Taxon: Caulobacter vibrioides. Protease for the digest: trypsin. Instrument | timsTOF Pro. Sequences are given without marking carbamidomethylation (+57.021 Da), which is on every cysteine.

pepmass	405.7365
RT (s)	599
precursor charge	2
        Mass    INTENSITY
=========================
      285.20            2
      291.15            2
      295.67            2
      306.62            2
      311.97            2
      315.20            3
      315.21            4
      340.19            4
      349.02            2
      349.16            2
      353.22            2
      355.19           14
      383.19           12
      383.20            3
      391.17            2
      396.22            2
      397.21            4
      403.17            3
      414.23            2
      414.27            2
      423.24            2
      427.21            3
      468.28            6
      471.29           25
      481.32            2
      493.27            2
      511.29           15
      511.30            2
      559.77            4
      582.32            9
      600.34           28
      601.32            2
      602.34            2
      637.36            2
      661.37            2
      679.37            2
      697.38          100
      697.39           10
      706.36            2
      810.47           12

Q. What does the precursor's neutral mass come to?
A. 809.458 Da, from (m/z − 1.00728) × 2.

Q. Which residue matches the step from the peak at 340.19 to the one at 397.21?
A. Gap of 57.02 observed, consistent with residue mass 57.02 for glycine (G).

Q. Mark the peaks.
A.
* 285.20 = internal GVK
* 315.21 = y3
* 340.19 = b3
* 397.21 = b4
* 414.23 = internal EGVK
* 414.27 = y4
* 471.29 = y5
* 511.29 = internal PEGVK
* 582.32 = y6-H2O
* 600.34 = y6
* 679.37 = y7-H2O
* 697.38 = y7

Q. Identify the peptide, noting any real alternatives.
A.
1) LPEGVKPA - very strong

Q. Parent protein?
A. Large ribosomal subunit protein bL25 (rplY, Q9AAV8), residues 165 to 172.

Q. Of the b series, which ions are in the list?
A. b3 and b4.